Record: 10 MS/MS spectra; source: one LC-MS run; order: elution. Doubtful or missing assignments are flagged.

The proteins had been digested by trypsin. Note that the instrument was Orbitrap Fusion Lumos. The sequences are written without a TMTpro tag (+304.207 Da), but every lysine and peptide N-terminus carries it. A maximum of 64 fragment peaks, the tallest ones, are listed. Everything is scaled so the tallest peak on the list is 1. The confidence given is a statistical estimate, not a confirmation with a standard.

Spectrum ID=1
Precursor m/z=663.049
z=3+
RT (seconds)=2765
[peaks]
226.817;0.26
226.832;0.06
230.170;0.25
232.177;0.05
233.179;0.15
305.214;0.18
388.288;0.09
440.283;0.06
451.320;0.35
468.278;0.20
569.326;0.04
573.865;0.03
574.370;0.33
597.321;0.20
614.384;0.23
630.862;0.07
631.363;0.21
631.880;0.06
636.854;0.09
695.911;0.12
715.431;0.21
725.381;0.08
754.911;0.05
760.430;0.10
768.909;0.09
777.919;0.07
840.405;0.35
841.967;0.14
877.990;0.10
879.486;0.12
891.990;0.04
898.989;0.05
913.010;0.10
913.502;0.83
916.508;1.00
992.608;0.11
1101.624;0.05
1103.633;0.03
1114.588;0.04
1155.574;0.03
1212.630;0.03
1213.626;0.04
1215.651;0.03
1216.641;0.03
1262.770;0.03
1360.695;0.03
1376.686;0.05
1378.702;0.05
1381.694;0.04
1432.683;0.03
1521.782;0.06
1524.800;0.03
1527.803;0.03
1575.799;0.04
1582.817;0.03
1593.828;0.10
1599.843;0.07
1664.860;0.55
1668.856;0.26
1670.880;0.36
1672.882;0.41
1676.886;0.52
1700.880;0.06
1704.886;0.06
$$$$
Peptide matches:
1. YEQDKTYK	0.99
Assigned peaks:
- 451.320: y1 +K
- 614.384: y2 +Y
- 715.431: y3 +T
- 574.370: y4++ +K
- 1262.770: y5 +D
- 631.880: y5++
- 695.911: y6++ +Q
- 760.430: y7++ +E
- 468.278: b1 +Y
- 597.321: b2 +E
- 725.381: b3 +Q
- 840.405: b4 +D
- 636.854: b5++ +K
- 768.909: b7++ +TY
- 440.283: a1
- 569.326: a2
- 305.214: cleaved tag

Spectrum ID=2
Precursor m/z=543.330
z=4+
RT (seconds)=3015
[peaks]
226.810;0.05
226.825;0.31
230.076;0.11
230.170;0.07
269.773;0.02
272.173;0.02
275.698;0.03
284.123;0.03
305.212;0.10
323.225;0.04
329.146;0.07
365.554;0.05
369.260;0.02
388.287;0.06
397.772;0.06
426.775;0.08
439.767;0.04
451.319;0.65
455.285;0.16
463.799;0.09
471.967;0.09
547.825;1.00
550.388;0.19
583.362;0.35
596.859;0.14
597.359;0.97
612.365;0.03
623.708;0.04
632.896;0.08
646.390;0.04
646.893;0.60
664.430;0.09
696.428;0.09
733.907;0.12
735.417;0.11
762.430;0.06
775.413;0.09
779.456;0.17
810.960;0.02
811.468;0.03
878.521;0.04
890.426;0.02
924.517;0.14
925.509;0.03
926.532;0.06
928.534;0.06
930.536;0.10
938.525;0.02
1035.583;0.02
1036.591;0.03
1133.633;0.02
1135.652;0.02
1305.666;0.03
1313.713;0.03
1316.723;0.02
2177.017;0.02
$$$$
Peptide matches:
1. GKDQGVVVN(deam)NVK	0.95
Assigned peaks:
- 451.319: y1 +K
- 550.388: y2 +V
- 275.698: y2++
- 664.430: y3 +N
- 779.456: y4 +N(deam)
- 878.521: y5 +V
- 439.767: y5++
- 397.772: b2++ +GK
- 455.285: b3++ +D
- 547.825: b5++ +QG
- 597.359: b6++ +V
- 646.893: b7++ +V
- 696.428: b8++ +V
- 810.960: b10++ +N(deam)N
- 762.430: y4-NH3
- 230.076: internal-N(deam)N
- 329.146: internal-VN(deam)N
- 305.212: cleaved tag
- 811.468: b10++ M+1

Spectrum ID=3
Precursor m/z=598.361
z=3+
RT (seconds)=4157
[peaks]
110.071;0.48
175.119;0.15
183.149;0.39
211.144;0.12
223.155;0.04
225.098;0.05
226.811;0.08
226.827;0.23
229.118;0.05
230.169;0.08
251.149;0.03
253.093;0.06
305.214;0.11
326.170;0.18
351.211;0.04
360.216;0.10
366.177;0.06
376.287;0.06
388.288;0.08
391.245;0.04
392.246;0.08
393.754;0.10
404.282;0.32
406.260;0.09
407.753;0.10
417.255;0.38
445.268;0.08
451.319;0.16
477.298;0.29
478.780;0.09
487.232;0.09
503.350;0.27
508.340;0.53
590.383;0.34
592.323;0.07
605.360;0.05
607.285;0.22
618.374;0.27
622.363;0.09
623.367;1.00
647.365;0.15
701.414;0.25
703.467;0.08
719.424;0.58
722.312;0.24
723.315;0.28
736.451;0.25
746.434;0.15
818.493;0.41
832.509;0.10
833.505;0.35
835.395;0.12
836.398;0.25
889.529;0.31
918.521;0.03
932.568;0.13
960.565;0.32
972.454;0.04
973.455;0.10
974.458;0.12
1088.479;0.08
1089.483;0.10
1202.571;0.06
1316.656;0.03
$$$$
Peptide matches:
1. VVN(deam)TLGAPIDGK	0.99
Assigned peaks:
- 451.319: y1 +K
- 508.340: y2 +G
- 623.367: y3 +D
- 736.451: y4 +I
- 833.505: y5 +P
- 417.255: y5++
- 404.282: b1 +V
- 503.350: b2 +V
- 618.374: b3 +N(deam)
- 719.424: b4 +T
- 832.509: b5 +L
- 889.529: b6 +G
- 960.565: b7 +A
- 605.360: y3-H2O
- 360.216: y4-NH3++
- 701.414: b4-H2O
- 376.287: a1
- 590.383: a3
- 932.568: a7
- 183.149: internal-PI-CO
- 211.144: internal-PI
- 229.118: internal-ID
- 326.170: internal-PID
- 305.214: cleaved tag

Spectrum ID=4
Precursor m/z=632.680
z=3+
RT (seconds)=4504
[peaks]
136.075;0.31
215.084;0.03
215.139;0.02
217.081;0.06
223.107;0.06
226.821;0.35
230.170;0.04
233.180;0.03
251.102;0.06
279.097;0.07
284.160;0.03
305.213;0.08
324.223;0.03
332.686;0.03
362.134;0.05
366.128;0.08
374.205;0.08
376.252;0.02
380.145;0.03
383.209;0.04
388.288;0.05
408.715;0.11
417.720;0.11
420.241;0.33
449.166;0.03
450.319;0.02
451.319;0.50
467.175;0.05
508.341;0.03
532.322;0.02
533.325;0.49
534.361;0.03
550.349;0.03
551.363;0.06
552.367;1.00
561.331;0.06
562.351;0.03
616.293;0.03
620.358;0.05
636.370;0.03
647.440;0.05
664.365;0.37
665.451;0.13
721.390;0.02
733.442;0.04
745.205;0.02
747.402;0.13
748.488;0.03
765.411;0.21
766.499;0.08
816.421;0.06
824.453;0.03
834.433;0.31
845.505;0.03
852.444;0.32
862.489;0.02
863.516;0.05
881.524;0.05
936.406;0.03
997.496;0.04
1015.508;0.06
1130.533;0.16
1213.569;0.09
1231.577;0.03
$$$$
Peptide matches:
1. N(deam)LMTSYDTLTK	0.99
Assigned peaks:
- 451.319: y1 +K
- 552.367: y2 +T
- 665.451: y3 +L
- 766.499: y4 +T
- 881.524: y5 +D
- 420.241: b1 +N(deam)
- 533.325: b2 +L
- 664.365: b3 +M
- 765.411: b4 +T
- 852.444: b5 +S
- 1015.508: b6 +Y
- 1130.533: b7 +D
- 1231.577: b8 +T
- 534.361: y2-H2O
- 647.440: y3-H2O
- 324.223: y3-H2O++
- 748.488: y4-H2O
- 863.516: y5-H2O
- 747.402: b4-H2O
- 834.433: b5-H2O
- 997.496: b6-H2O
- 1213.569: b8-H2O
- 636.370: a3
- 824.453: a5
- 215.139: internal-TL
- 217.081: internal-DT
- 223.107: internal-SY-CO
- 251.102: internal-SY
- 279.097: internal-YD
- 362.134: internal-YDT-H2O
- 366.128: internal-SYD
- 380.145: internal-YDT
- 467.175: internal-TSYD
- 136.075: imm. Y
- 305.213: cleaved tag

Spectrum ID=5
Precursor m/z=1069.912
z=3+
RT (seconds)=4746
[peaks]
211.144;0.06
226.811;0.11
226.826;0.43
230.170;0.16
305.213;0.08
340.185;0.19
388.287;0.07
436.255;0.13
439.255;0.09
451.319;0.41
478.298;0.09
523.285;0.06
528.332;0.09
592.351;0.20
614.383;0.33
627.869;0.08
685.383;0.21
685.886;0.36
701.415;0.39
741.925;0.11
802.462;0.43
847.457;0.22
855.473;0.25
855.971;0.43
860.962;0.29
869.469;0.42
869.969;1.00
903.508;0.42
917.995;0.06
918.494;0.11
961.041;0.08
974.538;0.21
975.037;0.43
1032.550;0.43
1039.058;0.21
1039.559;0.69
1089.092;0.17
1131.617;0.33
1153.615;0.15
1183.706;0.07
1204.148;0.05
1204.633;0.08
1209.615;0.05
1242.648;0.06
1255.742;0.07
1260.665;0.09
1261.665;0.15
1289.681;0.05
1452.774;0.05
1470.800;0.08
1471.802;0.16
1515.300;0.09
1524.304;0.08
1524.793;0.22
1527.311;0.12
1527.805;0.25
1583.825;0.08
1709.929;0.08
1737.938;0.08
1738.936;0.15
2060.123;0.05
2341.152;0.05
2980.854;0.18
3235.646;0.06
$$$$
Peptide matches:
1. MSKVEADLN(-nh3)GTPIEVETTSYK	0.70
2. something else	0.30
Assigned peaks:
- 451.319: y1 +K
- 614.383: y2 +Y
- 701.415: y3 +S
- 802.462: y4 +T
- 903.508: y5 +T
- 1032.550: y6 +E
- 1131.617: y7 +V
- 1260.665: y8 +E
- 1470.800: y10 +PI
- 436.255: b1 +M
- 523.285: b2 +S
- 478.298: b3++ +K
- 1183.706: b5 +VE
- 592.351: b5++
- 627.869: b6++ +A
- 685.383: b7++ +D
- 741.925: b8++ +L
- 1737.938: b11 +N(-nh3)GT
- 869.469: b11++
- 917.995: b12++ +P
- 974.538: b13++ +I
- 1039.058: b14++ +E
- 1242.648: y8-H2O
- 860.962: b11-NH3++
- 1709.929: a11
- 211.144: internal-PI
- 340.185: internal-PIE
- 439.255: internal-PIEV
- 305.213: cleaved tag
- 918.494: b12++ M+1
- 975.037: b13++ M+1
- 1738.936: b11 M+1

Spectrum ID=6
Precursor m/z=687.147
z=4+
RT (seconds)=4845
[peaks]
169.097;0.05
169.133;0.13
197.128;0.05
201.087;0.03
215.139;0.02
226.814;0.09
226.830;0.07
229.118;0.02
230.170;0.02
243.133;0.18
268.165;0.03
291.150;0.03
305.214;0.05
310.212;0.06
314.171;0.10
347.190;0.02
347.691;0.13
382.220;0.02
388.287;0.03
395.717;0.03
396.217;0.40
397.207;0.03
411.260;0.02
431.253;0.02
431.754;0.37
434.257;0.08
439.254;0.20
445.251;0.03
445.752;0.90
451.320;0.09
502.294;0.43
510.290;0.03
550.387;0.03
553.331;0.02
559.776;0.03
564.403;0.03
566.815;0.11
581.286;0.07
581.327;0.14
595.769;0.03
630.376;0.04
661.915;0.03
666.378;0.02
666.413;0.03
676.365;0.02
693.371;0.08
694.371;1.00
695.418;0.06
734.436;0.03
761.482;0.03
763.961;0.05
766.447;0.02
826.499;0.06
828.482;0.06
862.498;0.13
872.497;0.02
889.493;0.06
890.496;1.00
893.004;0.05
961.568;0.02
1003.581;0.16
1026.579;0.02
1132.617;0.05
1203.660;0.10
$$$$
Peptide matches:
1. EFIPAVEEGFKEQT(-h2o)VK	0.30
2. EFIPAVEEGFKE(-h2o)QTVK	0.05
3. something else	0.65
These differ only in where the modification sits.
Assigned peaks (top candidate):
- 451.320: y1 +K
- 550.387: y2 +V
- 761.482: y4 +QT(-h2o)
- 661.915: y6++ +KE
- 763.961: y8++ +GF
- 828.482: y9++ +E
- 893.004: y10++ +E
- 1026.579: y13++ +PAV
- 434.257: b1 +E
- 581.327: b2 +F
- 862.498: b5 +IPA
- 961.568: b6 +V
- 553.331: a2
- 666.413: a3
- 305.214: cleaved tag

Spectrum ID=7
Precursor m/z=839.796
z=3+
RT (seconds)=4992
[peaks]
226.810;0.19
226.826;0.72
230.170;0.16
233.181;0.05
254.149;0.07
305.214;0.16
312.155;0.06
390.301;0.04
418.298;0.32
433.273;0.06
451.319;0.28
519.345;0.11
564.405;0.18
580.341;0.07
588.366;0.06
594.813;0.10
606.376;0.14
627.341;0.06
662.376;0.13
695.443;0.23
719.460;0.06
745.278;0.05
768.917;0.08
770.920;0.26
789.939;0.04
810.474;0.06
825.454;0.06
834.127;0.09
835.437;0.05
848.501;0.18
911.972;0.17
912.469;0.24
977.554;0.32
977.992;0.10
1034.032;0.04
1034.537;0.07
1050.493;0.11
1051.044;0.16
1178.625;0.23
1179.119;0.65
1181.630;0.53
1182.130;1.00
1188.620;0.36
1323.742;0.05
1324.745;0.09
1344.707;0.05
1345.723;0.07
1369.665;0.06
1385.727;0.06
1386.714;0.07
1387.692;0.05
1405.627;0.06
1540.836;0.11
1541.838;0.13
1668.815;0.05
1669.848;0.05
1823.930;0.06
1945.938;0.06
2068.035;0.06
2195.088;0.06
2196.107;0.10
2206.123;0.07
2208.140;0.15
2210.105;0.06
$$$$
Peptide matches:
1. LTSIEEPVGVPSATDMIK with a sodium ion in place of a proton (+21.982 Da) (unlocalised)	0.90
Assigned peaks:
- 451.319: y1 +K
- 564.405: y2 +I
- 695.443: y3 +M
- 1188.620: y8
- 594.813: y8++
- 1344.707: y10 +GV
- 1540.836: y12 +PV
- 770.920: y12++
- 835.437: y13++ +E
- 418.298: b1 +L
- 519.345: b2 +T
- 606.376: b3 +S
- 719.460: b4 +I
- 848.501: b5 +E
- 977.554: b6 +E
- 588.366: b3-H2O
- 390.301: a1
- 834.127: prec-NH3+++
- 254.149: internal-PVG
- 305.214: cleaved tag
- 1541.838: y12 M+1

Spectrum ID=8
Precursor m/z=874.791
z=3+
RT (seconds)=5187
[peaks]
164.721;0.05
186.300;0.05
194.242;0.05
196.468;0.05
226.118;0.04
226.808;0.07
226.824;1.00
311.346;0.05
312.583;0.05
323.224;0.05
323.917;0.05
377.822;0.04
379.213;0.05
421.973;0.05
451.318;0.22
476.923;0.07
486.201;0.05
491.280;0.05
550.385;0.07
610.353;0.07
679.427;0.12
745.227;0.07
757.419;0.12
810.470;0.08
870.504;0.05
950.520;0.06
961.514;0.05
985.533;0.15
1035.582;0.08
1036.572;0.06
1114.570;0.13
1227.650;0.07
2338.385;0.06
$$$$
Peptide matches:
1. GTFFLDEIGDTSPQMQ(deam)VK	0.99
Assigned peaks:
- 451.318: y1 +K
- 550.385: y2 +V
- 679.427: y3 +Q(deam)
- 810.470: y4 +M
- 1035.582: y6 +PQ
- 610.353: b3 +GTF
- 757.419: b4 +F
- 870.504: b5 +L
- 985.533: b6 +D
- 1114.570: b7 +E
- 1227.650: b8 +I
- 486.201: internal-PQMQ(deam)

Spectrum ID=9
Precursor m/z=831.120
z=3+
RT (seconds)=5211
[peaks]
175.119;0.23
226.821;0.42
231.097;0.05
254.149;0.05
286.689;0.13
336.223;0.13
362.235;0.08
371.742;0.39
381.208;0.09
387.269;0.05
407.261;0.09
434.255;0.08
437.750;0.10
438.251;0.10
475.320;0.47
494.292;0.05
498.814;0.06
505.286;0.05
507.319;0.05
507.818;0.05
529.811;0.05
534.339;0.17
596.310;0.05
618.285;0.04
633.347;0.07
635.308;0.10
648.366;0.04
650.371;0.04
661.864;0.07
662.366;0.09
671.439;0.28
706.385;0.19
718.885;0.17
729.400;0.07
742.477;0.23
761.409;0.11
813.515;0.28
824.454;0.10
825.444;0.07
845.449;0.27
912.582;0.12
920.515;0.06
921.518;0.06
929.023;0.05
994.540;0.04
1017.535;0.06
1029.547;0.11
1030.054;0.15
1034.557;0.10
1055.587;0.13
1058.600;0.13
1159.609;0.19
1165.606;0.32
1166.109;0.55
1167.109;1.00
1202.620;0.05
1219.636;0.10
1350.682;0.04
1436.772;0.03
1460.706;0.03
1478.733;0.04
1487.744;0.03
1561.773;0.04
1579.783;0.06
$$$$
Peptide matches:
1. EAQQLLALENPLPLPAYER and a sodium ion in place of a proton (+21.982 Da), position not fixed by the fragments	0.90
Assigned peaks:
- 175.119: y1 +R
- 635.308: y5
- 845.449: y7 +PL
- 1055.587: y9 +PL
- 1029.547: y18++
- 434.255: b1 +E
- 505.286: b2 +A
- 633.347: b3 +Q
- 761.409: b4 +Q
- 1058.600: b7 +LLA
- 1436.772: b10 +LE(na)N
- 618.285: y5-NH3
- 1487.744: y13-NH3
- 825.444: prec-NH3+++
- 1030.054: y18++ M+1
Likely interfering peptide: GIPVAAVTEENANTIGDFIVR, 3+, precursor 830.79. Ions: y3 387.269, b2 475.320, y4 534.339, b4 671.439, y6 706.385, b5 742.477, b6 813.515, b7 912.582, y8 920.515, y9 1034.557, y11 1219.636

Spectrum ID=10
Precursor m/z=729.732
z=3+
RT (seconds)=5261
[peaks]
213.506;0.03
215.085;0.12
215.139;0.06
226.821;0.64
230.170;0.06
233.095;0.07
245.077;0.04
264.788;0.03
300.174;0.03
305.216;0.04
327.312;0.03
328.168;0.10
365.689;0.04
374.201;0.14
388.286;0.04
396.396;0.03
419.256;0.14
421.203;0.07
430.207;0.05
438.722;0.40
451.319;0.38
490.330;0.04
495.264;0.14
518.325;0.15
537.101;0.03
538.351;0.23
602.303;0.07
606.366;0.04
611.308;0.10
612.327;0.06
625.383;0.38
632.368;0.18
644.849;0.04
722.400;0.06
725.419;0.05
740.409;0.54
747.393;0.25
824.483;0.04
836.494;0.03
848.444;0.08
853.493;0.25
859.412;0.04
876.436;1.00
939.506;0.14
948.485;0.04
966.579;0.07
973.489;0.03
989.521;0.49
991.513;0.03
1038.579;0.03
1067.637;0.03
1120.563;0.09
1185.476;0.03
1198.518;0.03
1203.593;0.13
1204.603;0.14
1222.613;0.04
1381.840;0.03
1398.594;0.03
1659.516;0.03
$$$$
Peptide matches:
1. NVNDELMTLLN(deam)SSK	0.99
Assigned peaks:
- 451.319: y1 +K
- 538.351: y2 +S
- 625.383: y3 +S
- 740.409: y4 +N(deam)
- 853.493: y5 +L
- 966.579: y6 +L
- 419.256: b1 +N
- 518.325: b2 +V
- 632.368: b3 +N
- 747.393: b4 +D
- 876.436: b5 +E
- 989.521: b6 +L
- 1120.563: b7 +M
- 722.400: y4-H2O
- 859.412: b5-NH3
- 1203.593: b8-H2O
- 490.330: a2
- 848.444: a5
- 215.085: internal-MT-H2O
- 215.139: internal-TL
- 233.095: internal-MT
- 245.077: internal-DE
- 305.216: cleaved tag
- 1204.603: b8-H2O M+1